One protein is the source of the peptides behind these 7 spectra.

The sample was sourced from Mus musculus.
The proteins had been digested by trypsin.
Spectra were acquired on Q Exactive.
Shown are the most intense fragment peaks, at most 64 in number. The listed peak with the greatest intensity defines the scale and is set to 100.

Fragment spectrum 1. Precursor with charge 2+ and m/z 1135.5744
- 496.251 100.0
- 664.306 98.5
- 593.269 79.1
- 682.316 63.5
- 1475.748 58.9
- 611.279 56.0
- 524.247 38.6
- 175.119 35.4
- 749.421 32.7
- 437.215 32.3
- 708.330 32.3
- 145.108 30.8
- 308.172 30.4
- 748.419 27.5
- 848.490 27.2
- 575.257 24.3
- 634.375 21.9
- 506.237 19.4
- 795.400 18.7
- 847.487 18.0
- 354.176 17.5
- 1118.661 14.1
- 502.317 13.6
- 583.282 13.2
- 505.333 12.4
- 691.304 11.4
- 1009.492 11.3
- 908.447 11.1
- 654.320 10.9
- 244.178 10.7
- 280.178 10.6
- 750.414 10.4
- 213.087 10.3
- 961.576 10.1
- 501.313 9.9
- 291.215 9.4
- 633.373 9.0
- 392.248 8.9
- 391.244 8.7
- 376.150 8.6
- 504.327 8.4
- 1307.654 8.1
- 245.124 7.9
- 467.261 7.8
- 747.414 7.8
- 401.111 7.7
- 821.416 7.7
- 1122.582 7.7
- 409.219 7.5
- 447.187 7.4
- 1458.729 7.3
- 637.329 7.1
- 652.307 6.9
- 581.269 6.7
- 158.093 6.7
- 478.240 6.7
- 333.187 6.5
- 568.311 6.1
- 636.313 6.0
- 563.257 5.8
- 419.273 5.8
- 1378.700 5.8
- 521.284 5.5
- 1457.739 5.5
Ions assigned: 175.119: y1, 333.187: y3, 496.251: y4, 708.330: y6, 821.416: y7, 908.447: y8, 1009.492: y9, 1122.582: y10, 1307.654: y12, 1378.700: y13, 1475.748: y14, 308.172: b1, 437.215: b2, 524.247: b3, 611.279: b4, 682.316: b5, 795.400: b6, 158.093: y1-NH3, 245.124: y2-NH3, 478.240: y4-H2O, 691.304: y6-NH3, 1457.739: y14-H2O, 1458.729: y14-NH3, 506.237: b3-H2O, 593.269: b4-H2O, 664.306: b5-H2O, 280.178: a1, 409.219: a2, 583.282: a4, 654.320: a5, 213.087: internal-PD, 354.176: internal-PAGQ, 376.150: internal-PDY, 447.187: internal-PDYA, 467.261: internal-PAGQL, 568.311: internal-PAGQLT, 145.108: tag ion
Proposed peptide: [+144.1021]-YESSALPAGQLTSLPDYASR
Confidence: almost certain

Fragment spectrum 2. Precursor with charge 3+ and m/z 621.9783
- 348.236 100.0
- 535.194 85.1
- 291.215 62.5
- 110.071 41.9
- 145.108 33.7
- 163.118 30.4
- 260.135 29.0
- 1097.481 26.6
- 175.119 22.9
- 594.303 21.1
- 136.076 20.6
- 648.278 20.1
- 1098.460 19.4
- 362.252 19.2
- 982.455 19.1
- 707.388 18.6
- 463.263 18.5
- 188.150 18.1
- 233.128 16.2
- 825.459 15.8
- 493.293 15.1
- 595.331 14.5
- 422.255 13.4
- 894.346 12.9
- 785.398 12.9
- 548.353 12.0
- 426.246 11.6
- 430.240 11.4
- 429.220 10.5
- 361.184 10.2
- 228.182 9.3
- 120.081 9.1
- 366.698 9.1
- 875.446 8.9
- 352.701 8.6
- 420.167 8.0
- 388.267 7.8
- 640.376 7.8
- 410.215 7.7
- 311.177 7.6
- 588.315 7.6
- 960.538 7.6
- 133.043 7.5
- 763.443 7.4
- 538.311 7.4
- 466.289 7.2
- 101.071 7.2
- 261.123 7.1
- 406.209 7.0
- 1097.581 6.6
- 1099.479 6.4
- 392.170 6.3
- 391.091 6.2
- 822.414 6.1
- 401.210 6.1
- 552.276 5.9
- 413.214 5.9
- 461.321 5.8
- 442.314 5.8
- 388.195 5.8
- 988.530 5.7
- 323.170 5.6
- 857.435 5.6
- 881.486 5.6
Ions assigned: 291.215: y1, 422.255: y2, 493.293: y3, 785.398: y5, 466.289: b3, 595.331: b4, 366.698: b5^2, 410.215: b6^2, 401.210: b6-H2O^2, 110.071: imm H, 136.076: imm Y, 145.108: tag ion
Proposed peptide: [+144.1021]-HLAEHSPYYEAMK[+144.1021]
Confidence: almost certain

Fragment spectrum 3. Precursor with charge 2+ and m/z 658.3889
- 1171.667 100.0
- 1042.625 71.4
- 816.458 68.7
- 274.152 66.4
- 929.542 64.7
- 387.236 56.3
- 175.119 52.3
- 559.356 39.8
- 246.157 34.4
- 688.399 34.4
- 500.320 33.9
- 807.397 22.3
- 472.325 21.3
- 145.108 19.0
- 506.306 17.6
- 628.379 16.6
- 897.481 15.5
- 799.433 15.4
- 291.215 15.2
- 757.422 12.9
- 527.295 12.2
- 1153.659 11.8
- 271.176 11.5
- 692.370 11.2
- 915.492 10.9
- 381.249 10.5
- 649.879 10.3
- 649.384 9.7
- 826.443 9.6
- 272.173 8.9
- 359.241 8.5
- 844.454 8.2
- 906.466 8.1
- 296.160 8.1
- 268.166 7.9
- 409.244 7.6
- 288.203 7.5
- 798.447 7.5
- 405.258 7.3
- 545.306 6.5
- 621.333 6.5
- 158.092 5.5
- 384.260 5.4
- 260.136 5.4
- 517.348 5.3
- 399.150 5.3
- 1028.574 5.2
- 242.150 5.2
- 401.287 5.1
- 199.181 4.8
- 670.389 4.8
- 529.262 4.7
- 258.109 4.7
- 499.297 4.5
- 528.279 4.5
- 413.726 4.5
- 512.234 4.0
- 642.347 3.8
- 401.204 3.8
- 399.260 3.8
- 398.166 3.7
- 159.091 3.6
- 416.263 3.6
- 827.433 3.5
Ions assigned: 175.119: y1, 288.203: y2, 401.287: y3, 472.325: y4, 559.356: y5, 688.399: y6, 816.458: y7, 929.542: y8, 1042.625: y9, 274.152: b1, 387.236: b2, 500.320: b3, 628.379: b4, 757.422: b5, 844.454: b6, 915.492: b7, 1028.574: b8, 158.092: y1-NH3, 271.176: y2-NH3, 384.260: y3-NH3, 670.389: y6-H2O, 798.447: y7-H2O, 799.433: y7-NH3, 826.443: b6-H2O, 827.433: b6-NH3, 897.481: b7-H2O, 246.157: a1, 359.241: a2, 649.384: p-H2O^2, 649.879: p-NH3^2, 242.150: internal-LQ, 258.109: internal-QE, 401.204: internal-ESAL, 145.108: tag ion
Proposed peptide: [+144.1021]-ELLQESALIR
Confidence: almost certain

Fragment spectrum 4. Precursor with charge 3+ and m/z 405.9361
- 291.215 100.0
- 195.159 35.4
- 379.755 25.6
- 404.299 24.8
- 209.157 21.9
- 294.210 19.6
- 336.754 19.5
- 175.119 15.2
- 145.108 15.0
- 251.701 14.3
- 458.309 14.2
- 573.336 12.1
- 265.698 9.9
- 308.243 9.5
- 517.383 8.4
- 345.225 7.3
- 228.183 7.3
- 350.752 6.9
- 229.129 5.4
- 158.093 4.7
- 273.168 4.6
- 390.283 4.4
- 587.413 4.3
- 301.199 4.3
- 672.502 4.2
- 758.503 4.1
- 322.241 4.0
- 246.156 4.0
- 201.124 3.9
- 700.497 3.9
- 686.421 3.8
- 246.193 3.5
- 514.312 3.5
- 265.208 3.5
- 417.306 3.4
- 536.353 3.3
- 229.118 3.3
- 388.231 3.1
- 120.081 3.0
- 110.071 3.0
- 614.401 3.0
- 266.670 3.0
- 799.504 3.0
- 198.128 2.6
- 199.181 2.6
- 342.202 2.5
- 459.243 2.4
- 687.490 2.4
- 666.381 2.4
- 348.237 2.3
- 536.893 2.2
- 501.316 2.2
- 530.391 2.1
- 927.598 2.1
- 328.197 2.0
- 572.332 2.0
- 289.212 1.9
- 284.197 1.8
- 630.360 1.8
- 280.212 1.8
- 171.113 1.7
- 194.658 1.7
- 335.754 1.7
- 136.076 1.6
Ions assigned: 175.119: y1, 246.156: y2, 345.225: y3, 458.309: y4, 573.336: y5, 686.421: y6, 799.504: y7, 417.306: b1, 209.157: b1^2, 530.391: b2, 265.698: b2^2, 322.241: b3^2, 758.503: b4, 379.755: b4^2, 158.093: y1-NH3, 229.129: y2-NH3, 328.197: y3-NH3, 284.197: internal-IVA, 342.202: internal-LLD, 145.108: tag ion
Proposed peptide: [+144.1021]-K[+144.1021]LLDIVAR
Confidence: highly likely

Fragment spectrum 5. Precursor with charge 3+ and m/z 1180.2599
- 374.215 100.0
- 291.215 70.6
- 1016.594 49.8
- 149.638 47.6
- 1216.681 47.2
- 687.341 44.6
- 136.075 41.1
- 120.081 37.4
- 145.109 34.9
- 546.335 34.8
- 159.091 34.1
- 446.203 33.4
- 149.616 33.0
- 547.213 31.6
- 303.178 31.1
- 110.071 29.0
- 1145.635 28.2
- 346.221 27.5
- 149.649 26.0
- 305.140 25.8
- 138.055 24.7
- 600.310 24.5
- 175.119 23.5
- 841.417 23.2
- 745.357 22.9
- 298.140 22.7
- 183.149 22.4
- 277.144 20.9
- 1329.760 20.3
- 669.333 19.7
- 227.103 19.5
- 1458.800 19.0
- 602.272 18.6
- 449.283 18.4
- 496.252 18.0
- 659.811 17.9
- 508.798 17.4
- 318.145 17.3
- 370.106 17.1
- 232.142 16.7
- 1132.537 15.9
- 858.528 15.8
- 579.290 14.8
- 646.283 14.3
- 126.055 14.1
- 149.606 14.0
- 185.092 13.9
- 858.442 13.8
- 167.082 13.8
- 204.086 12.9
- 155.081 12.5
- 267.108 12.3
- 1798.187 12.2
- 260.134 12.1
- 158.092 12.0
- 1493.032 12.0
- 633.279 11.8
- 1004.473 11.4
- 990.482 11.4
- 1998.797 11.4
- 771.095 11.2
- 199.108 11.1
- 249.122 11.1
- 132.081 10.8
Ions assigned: 291.215: y1, 449.283: y3, 546.335: y4, 858.528: y7, 1016.594: y9, 508.798: y9^2, 1145.635: y10, 1216.681: y11, 1329.760: y12, 1458.800: y13, 232.142: b1, 303.178: b2, 374.215: b3, 600.310: b5, 687.341: b6, 841.417: b8, 1004.473: b9, 1132.537: b10, 669.333: b6-H2O, 346.221: a3, 155.081: internal-PG, 167.082: internal-SP-H2O, 185.092: internal-SP, 199.108: internal-PE-CO, 227.103: internal-PE, 298.140: internal-APE, 318.145: internal-PGY, 446.203: internal-PGYQ, 120.081: imm F, 136.075: imm Y, 159.091: imm W, 145.109: tag ion
Proposed peptide: [+144.1021]-SAAPESPGYQWLSDGSGVFEIAEASGVRPGTK[+144.1021]
Confidence: almost certain

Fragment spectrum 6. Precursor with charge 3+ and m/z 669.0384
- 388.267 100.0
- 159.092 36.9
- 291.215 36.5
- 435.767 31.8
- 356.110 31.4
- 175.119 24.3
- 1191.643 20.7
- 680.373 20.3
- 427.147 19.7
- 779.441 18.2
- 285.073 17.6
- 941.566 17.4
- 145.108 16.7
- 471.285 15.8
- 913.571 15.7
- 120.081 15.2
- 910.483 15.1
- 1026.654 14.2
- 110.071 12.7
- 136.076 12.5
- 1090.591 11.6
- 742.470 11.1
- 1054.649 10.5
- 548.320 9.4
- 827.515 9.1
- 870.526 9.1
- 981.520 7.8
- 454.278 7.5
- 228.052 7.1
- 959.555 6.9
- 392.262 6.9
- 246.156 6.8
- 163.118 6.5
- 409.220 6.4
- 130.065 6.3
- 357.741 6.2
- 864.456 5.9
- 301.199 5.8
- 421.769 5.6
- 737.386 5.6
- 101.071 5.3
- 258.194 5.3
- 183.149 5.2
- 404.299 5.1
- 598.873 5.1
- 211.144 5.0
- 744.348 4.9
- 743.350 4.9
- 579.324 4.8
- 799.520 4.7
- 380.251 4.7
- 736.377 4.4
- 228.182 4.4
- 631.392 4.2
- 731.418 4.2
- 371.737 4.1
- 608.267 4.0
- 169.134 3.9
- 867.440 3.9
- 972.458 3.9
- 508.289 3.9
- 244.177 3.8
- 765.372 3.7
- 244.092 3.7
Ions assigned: 291.215: y1, 388.267: y2, 765.372: y5, 742.470: b5, 371.737: b5^2, 870.526: b6, 435.767: b6^2, 941.566: b7, 471.285: b7^2, 1054.649: b8, 913.571: a7, 1026.654: a8, 101.071: imm Q, 159.092: imm W, 145.108: tag ion
Proposed peptide: [+144.1021]-RINTLQAIWMMDPK[+144.1021]
Confidence: almost certain

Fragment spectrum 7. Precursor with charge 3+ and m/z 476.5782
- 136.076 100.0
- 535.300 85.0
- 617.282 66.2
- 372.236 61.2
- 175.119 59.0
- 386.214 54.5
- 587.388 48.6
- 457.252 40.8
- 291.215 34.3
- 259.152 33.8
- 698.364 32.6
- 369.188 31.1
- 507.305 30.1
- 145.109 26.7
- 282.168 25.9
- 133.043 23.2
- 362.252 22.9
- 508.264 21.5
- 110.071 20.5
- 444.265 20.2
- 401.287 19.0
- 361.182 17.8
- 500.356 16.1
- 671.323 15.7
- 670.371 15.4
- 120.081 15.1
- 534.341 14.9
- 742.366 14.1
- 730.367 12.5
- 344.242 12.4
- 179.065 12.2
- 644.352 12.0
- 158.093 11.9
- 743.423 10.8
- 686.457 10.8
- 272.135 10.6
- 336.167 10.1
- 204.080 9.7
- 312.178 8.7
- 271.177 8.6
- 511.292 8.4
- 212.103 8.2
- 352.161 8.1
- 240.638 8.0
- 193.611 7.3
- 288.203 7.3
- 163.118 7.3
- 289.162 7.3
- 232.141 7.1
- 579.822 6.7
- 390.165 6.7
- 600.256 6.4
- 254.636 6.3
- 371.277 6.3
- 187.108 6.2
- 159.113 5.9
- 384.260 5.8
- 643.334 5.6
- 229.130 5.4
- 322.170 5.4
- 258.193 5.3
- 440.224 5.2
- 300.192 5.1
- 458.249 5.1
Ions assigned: 175.119: y1, 289.162: y2, 386.214: y3, 193.611: y3^2, 457.252: y4, 229.130: y4^2, 617.282: y5, 730.367: y6, 259.152: b1, 372.236: b2, 535.300: b3, 698.364: b4, 158.093: y1-NH3, 272.135: y2-NH3, 369.188: y3-NH3, 440.224: y4-NH3, 600.256: y5-NH3, 344.242: a2, 507.305: a3, 670.371: a4, 212.103: internal-PN, 133.043: imm C(cam), 136.076: imm Y, 145.109: tag ion
Proposed peptide: [+144.1021]-NIYYLC[+57.0215]APNR
Confidence: almost certain

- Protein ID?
  Heat shock protein 75 kDa, mitochondrial (Trap1, Q9CQN1).

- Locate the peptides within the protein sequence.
  KLLDIVAR (98-105), SAAPESPGYQWLSDGSGVFEIAEASGVRPGTK (223-254), RINTLQAIWMMDPK (293-306), ELLQESALIR (405-414), YESSALPAGQLTSLPDYASR (472-491), NIYYLCAPNR (498-507), HLAEHSPYYEAMK (508-520).

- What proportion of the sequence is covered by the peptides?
  Sequence coverage: 107/706 residues, 15%.